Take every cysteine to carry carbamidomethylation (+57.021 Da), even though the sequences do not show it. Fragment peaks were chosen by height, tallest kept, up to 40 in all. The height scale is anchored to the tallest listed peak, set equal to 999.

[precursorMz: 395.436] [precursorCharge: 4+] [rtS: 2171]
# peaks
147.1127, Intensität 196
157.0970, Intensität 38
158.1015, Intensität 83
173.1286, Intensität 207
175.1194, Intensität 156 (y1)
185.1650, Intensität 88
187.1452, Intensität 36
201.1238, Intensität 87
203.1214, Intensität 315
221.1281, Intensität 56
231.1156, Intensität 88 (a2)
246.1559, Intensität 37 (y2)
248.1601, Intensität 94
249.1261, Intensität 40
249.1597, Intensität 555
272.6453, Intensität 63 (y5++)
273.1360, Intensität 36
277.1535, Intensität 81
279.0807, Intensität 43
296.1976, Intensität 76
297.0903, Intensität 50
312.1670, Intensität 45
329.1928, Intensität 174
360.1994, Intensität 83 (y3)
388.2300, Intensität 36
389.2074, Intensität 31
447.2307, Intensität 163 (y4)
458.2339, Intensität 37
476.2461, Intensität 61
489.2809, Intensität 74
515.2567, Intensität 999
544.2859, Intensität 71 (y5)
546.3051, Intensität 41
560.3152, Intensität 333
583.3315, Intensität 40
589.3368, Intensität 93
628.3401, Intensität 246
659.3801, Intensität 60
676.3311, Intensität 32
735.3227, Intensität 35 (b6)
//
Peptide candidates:
#1 [Gln->pyro-Glu]-QFHTTHYHPSNAR (high, 90%)
Elemental formula: C70H95N23O20 | Share of listed intensity explained: 14% | Cleavages seen: 6 of 12 | Protein: Presequence protease, mitochondrial (Pitrm1, A0A0G2K6D5) | Protein's organism: Rattus norvegicus

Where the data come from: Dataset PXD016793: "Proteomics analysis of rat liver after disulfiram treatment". Biological source: Rattus norvegicus. Recorded for this sample: strain: Sprague-Dawley; material: liver; treatment: none (standard diet alone); dose: 0 mg/kg body weight; medium: standard diet; time: 12 weeks. Digestion enzyme: trypsin. These are HCD spectra acquired on Q Exactive.